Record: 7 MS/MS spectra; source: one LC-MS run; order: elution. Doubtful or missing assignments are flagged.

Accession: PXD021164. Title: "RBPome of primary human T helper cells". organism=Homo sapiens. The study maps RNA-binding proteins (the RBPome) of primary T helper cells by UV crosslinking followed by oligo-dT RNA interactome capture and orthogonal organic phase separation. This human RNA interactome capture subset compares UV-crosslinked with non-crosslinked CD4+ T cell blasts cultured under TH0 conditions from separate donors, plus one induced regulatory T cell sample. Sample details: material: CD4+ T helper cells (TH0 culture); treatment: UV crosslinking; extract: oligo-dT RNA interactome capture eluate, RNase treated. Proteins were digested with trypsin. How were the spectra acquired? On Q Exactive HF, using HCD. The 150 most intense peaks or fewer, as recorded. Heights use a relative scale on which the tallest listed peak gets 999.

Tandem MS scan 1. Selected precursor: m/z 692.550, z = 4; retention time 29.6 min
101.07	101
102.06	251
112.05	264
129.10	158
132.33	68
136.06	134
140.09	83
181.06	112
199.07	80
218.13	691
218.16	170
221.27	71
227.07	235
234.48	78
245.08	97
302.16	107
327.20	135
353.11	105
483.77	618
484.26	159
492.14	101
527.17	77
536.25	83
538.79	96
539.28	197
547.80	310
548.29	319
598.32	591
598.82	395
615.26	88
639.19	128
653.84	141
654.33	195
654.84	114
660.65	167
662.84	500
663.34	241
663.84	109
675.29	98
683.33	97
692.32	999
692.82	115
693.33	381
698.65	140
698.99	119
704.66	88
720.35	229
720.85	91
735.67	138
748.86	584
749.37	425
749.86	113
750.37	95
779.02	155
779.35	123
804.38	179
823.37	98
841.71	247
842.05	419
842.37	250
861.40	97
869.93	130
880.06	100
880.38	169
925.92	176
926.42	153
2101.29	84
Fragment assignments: y5++ at 327.20 | y8++ at 483.77 | y9++ at 547.80 | y10++ at 598.32 | y11++ at 662.84 | y12++ at 720.35 | y13++ at 748.86 | y14++ at 804.38 | y15++ at 861.40 | y16++ at 925.92 | y22+++ at 841.71 | y23+++ at 880.06 | b2 at 245.08 | y9-NH3++ at 539.28 | y11-H2O++ at 653.84 | b2-H2O at 227.07 | b5-H2O at 527.17 | a1 at 102.06 | imm Q at 101.07 | y9++ iso1 at 548.29 | y10++ iso1 at 598.82 | y11-H2O++ iso1 at 654.33 | y11-H2O++ iso2 at 654.84 | y11++ iso1 at 663.34 | y11++ iso2 at 663.84 | y12++ iso1 at 720.85 | y13++ iso1 at 749.37 | y22+++ iso1 at 842.05 | y22+++ iso2 at 842.37 | y16++ iso1 at 926.42
Top candidate: EDGNEEDKENQ[-17.0265]GDETQGQQPPQRR, 60% or EDGNEEDKEN[-17.0265]QGDETQGQQPPQRR, 10%
The fragments leave the site open.

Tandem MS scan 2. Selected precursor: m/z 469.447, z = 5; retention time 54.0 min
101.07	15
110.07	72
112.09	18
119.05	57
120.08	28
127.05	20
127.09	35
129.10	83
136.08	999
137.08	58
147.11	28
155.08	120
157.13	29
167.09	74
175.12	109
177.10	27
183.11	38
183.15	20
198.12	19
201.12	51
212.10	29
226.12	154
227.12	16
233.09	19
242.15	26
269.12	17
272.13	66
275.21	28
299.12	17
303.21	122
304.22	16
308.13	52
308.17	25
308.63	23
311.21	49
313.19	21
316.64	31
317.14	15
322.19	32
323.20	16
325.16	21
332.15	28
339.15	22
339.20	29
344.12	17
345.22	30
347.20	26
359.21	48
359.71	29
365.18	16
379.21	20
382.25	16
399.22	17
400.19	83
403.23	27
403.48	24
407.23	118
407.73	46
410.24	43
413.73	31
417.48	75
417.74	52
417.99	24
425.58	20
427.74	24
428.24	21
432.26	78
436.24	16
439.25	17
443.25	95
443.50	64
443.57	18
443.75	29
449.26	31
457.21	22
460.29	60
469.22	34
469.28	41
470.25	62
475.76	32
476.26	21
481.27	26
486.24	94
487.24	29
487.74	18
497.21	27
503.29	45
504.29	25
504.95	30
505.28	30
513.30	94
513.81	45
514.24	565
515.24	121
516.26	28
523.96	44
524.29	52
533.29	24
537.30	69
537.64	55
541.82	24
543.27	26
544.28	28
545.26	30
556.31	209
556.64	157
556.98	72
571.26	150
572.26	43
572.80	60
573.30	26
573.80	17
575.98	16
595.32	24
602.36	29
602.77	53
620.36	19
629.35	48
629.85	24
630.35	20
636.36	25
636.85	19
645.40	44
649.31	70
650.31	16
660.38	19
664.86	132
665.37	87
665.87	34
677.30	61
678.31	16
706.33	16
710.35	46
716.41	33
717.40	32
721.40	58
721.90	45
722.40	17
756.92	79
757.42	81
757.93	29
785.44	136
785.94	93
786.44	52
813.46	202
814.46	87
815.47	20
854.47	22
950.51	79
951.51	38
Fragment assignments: y1 at 175.12 | y2 at 303.21 | y3 at 432.26 | y4 at 503.29 | y5 at 602.36 | y6 at 716.41 | y7 at 813.46 | y7++ at 407.23 | y8 at 950.51 | y8++ at 475.76 | y9++ at 572.80 | y10++ at 629.35 | y11++ at 664.86 | y11+++ at 443.57 | y12++ at 721.40 | y12+++ at 481.27 | y13++ at 756.92 | y13+++ at 504.95 | y14++ at 785.44 | y14+++ at 523.96 | y15+++ at 556.31 | b2 at 272.13 | b3 at 400.19 | b4 at 514.24 | b5 at 677.30 | b5++ at 339.15 | b4-NH3 at 497.21 | a4 at 486.24 | a5 at 649.31 | internal PG-CO at 127.09 | internal PG at 155.08 | internal PN at 212.10 | internal PGA at 226.12 | internal GAI at 242.15 | internal IH[+57.0215] at 308.17 | internal GAIA at 313.19 | internal H[+57.0215]H at 332.15 | internal PGAI at 339.20 | internal AIH[+57.0215] at 379.21 | internal PGAIA at 410.24 | imm Q at 101.07 | imm H at 110.07 | imm R-NH3 at 112.09 | imm Y at 136.08 | imm Y iso1 at 137.08 | internal PGA iso1 at 227.12 | y2 iso1 at 304.22 | y7++ iso1 at 407.73 | y8++ iso1 at 476.26 | a4 iso1 at 487.24 | y4 iso1 at 504.29 | y13+++ iso1 at 505.28 | b4 iso1 at 515.24 | y14+++ iso1 at 524.29 | y15+++ iso1 at 556.64 | y15+++ iso2 at 556.98 | y9++ iso1 at 573.30 | y9++ iso2 at 573.80 | y10++ iso1 at 629.85 | y10++ iso2 at 630.35 | a5 iso1 at 650.31 | y11++ iso1 at 665.37 | y11++ iso2 at 665.87 | y12++ iso1 at 721.90 | y12++ iso2 at 722.40 | y13++ iso1 at 757.42 | y13++ iso2 at 757.93 | y14++ iso1 at 785.94 | y14++ iso2 at 786.44 | y7 iso1 at 814.46 | y7 iso2 at 815.47 | y8 iso1 at 951.51
Top candidate: RDQNYPGAIAIH[+57.0215]HPNVAEKR, 75%

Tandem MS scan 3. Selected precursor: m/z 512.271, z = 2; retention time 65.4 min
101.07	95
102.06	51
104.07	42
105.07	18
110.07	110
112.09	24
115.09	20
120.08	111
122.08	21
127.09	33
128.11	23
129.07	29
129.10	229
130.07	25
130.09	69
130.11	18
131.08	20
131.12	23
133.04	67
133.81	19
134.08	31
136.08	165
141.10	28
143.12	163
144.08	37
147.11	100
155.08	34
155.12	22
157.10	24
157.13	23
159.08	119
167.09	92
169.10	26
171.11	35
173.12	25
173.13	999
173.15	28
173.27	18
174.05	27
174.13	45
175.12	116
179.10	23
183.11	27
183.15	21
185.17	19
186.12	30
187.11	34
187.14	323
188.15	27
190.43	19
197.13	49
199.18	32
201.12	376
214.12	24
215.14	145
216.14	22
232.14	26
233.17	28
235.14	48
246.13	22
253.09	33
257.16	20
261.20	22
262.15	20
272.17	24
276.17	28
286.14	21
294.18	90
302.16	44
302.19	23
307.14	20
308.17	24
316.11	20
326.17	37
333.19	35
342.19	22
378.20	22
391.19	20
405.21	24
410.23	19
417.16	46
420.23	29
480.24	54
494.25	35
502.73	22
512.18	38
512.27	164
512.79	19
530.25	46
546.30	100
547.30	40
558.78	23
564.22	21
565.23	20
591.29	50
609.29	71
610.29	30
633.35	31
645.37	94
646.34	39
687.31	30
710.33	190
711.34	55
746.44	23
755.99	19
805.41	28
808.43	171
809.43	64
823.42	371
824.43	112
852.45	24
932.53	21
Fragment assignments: y1 at 147.11 | y2 at 294.18 | y3 at 480.24 | y4 at 609.29 | y5 at 710.33 | y6 at 823.42 | b2 at 201.12 | y1-H2O at 129.10 | y1-NH3 at 130.09 | y2-H2O at 276.17 | y6-H2O at 805.41 | b2-H2O at 183.11 | a2 at 173.13 | precursor++ at 512.27 | internal TEE[+57.0215] at 417.16 | internal ITEE[+57.0215] at 530.25 | imm E at 102.06 | imm F at 120.08 | y1-H2O iso1 at 130.11 | y4 iso1 at 610.29 | y5 iso1 at 711.34
Top candidate: TVITEE[+57.0215]FK, 65% or TVITE[+57.0215]EFK, 10%
The fragments leave the site open.

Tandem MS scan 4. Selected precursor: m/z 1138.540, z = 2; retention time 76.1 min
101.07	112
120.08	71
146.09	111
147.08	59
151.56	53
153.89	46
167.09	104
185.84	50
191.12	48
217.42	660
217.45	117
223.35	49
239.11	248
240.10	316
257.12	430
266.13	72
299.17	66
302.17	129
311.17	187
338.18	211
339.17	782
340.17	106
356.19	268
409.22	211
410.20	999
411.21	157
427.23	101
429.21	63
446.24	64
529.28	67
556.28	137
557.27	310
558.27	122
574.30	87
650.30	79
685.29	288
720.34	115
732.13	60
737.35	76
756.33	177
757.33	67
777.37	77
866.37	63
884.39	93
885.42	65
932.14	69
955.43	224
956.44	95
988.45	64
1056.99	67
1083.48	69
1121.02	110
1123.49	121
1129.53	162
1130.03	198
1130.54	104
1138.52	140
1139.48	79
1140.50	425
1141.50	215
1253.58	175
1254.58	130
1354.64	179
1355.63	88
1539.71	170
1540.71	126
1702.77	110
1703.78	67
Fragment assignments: y1 at 147.08 | y5 at 685.29 | y6 at 756.33 | y7 at 884.39 | y8 at 955.43 | y9 at 1083.48 | y10 at 1140.50 | y11 at 1253.58 | y12 at 1354.64 | y14 at 1539.71 | y15 at 1702.77 | b2 at 257.12 | b3 at 356.19 | b4 at 427.23 | b5 at 574.30 | y7-H2O at 866.37 | b2-H2O at 239.11 | b2-NH3 at 240.10 | b3-H2O at 338.18 | b3-NH3 at 339.17 | b4-H2O at 409.22 | b4-NH3 at 410.20 | b5-H2O at 556.28 | b5-NH3 at 557.27 | b6-NH3 at 720.34 | b19-NH3++ at 1056.99 | a1 at 101.07 | precursor-H2O++ at 1129.53 | internal AH[+57.0215] at 266.13 | internal QVA at 299.17 | internal QVAF at 446.24 | imm F at 120.08 | b3-NH3 iso1 at 340.17 | b4-NH3 iso1 at 411.21 | b5-NH3 iso1 at 558.27 | y6 iso1 at 757.33 | precursor-H2O++ iso1 at 1130.03 | precursor-H2O++ iso2 at 1130.54 | y10 iso1 at 1141.50 | y11 iso1 at 1254.58 | y14 iso1 at 1540.71 | y15 iso1 at 1703.78
Top candidate: QQVAFYGQTLGQAQAH[+57.0215]SQEQ, 55% or QQVAFYGQTLGQAQAHSQE[+57.0215]Q, 20%
The fragments leave the site open.

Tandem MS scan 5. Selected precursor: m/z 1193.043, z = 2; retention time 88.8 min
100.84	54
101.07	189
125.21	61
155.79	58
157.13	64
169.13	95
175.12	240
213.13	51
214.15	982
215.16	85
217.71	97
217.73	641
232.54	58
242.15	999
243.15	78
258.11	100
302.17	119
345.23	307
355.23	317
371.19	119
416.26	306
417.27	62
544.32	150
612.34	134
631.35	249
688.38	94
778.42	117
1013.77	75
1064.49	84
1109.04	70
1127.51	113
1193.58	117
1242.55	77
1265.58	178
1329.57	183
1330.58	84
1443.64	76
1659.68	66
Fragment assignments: y1 at 175.12 | y3 at 345.23 | y4 at 416.26 | y5 at 544.32 | y6 at 631.35 | y7 at 778.42 | y10 at 1127.51 | y11 at 1242.55 | y12 at 1329.57 | y15 at 1659.68 | b2 at 242.15 | b3 at 355.23 | b5 at 612.34 | y12-CH4SO at 1265.58 | a1 at 101.07 | a2 at 214.15 | internal QE at 258.11 | internal LQE at 371.19 | a2 iso1 at 215.16 | b2 iso1 at 243.15 | y4 iso1 at 417.27 | y12 iso1 at 1330.58
Top candidate: [+57.0215]-AILQENGC[+57.0215]LSDSDM[+15.9949]FSQAGLR, 70%

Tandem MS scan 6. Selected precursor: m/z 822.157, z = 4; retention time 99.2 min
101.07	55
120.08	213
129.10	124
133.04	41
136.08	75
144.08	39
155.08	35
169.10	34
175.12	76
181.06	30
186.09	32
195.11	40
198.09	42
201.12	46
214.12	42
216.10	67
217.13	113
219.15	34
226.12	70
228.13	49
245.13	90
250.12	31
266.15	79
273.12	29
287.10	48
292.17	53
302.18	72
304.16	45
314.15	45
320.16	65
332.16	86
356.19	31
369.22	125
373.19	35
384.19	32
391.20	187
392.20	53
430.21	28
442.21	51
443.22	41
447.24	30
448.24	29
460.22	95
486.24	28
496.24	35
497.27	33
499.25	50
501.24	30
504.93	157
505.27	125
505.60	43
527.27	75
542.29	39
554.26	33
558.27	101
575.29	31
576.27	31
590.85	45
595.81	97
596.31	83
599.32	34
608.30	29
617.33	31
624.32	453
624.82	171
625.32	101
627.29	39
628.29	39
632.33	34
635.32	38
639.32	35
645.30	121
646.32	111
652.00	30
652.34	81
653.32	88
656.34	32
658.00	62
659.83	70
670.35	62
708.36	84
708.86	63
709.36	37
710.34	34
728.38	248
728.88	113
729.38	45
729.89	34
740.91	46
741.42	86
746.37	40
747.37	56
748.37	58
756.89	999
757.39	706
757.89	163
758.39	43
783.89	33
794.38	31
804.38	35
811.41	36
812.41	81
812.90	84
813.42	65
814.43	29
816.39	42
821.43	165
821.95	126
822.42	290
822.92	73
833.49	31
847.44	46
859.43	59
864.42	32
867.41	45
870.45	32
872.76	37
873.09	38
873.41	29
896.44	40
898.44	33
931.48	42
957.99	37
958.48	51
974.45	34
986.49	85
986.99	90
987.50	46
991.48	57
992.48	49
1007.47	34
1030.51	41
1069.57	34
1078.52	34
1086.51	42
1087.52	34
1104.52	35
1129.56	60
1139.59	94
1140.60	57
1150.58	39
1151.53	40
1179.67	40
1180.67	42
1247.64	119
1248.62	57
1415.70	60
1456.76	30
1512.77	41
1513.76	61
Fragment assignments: y1 at 175.12 | y3 at 369.22 | y5 at 617.33 | y7 at 859.43 | y8++ at 527.27 | y9 at 1150.58 | y9+++ at 384.19 | y10 at 1247.64 | y10++ at 624.32 | y11++ at 659.83 | y12 at 1415.70 | y12++ at 708.36 | y13 at 1512.77 | y13++ at 756.89 | y13+++ at 504.93 | y15++ at 864.42 | y17++ at 986.49 | y17+++ at 658.00 | y24+++ at 872.76 | y25+++ at 896.44 | b3 at 214.12 | b6 at 542.29 | b7 at 599.32 | b8 at 670.35 | y13-NH3++ at 748.37 | y14-NH3++ at 812.41 | b8-H2O at 652.34 | b8-NH3 at 653.32 | a2 at 129.10 | internal PG at 155.08 | internal AP at 169.10 | internal GQ at 186.09 | internal PP at 195.11 | internal TN-H2O at 198.09 | internal TN at 216.10 | internal PF-CO at 217.13 | internal QP at 226.12 | internal NL at 228.13 | internal PF at 245.13 | internal PPA at 266.15 | internal GTN at 273.12 | internal SPF-H2O at 314.15 | internal SPF at 332.16 | internal NLGA at 356.19 | internal PGAFG at 430.21 | internal QSPF at 460.22 | internal PGAFGQ at 558.27 | imm Q at 101.07 | imm F at 120.08 | y13+++ iso1 at 505.27 | y13+++ iso2 at 505.60 | y10++ iso1 at 624.82 | y10++ iso2 at 625.32 | y12++ iso1 at 708.86 | y13++ iso1 at 757.39 | y13++ iso2 at 757.89 | y24+++ iso1 at 873.09 | y17++ iso1 at 986.99 | y17++ iso2 at 987.50 | y13 iso1 at 1513.76
Top candidate: VGGTNLGAPGAFGQSPFSQPPAPPH[+57.0215]QNTFPPR, 40%

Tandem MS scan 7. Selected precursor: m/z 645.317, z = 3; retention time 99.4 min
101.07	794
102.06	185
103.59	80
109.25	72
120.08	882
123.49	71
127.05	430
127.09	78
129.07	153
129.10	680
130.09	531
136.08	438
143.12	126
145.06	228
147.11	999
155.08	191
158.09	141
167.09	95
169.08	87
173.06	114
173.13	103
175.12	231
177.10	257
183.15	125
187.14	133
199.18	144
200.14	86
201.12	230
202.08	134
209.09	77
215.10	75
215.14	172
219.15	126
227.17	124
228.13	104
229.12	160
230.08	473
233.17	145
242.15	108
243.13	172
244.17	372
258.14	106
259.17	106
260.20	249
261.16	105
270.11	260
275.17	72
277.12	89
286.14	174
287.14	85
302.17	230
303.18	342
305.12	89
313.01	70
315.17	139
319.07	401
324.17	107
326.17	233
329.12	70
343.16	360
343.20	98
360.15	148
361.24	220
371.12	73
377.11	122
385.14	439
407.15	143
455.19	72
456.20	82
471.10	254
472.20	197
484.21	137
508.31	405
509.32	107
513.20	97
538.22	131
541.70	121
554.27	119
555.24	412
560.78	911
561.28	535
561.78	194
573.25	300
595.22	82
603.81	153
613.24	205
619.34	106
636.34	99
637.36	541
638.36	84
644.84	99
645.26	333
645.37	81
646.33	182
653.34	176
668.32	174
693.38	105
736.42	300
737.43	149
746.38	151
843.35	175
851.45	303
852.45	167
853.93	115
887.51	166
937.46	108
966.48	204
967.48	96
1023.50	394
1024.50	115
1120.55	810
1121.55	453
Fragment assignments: y1 at 147.11 | y2 at 260.20 | y3 at 361.24 | y4 at 508.31 | y5 at 637.36 | y6 at 736.42 | y7 at 851.45 | y8 at 966.48 | y9 at 1023.50 | y10 at 1120.55 | y10++ at 560.78 | b2 at 230.08 | b3 at 343.16 | b4 at 472.20 | b5 at 573.25 | y1-H2O at 129.10 | y1-NH3 at 130.09 | y5-H2O at 619.34 | b5-H2O at 555.24 | b6-H2O at 668.32 | a2 at 202.08 | a3 at 315.17 | precursor++ at 967.48 | internal PG-CO at 127.09 | internal GD-CO at 145.06 | internal PG at 155.08 | internal GD at 173.06 | internal TL-CO at 187.14 | internal DL-CO at 201.12 | internal DV at 215.10 | internal TL at 215.14 | internal DL at 229.12 | internal LQ at 242.15 | internal LE at 243.13 | internal PGD at 270.11 | internal EF at 277.12 | internal TLQ at 343.20 | internal PGDD at 385.14 | internal PGDDV at 484.21 | internal PGDDVE at 613.24 | imm Q at 101.07 | imm E at 102.06 | imm F at 120.08 | y10++ iso1 at 561.28 | y10++ iso2 at 561.78 | y5 iso1 at 638.36 | y6 iso1 at 737.43 | y7 iso1 at 852.45 | y9 iso1 at 1024.50 | y10 iso1 at 1121.55
Top candidate: [+57.0215]-GDLETLQPGDDVEFTIK, 65% or GD[+57.0215]LETLQPGDDVEFTIK, 10%
The fragments leave the site open.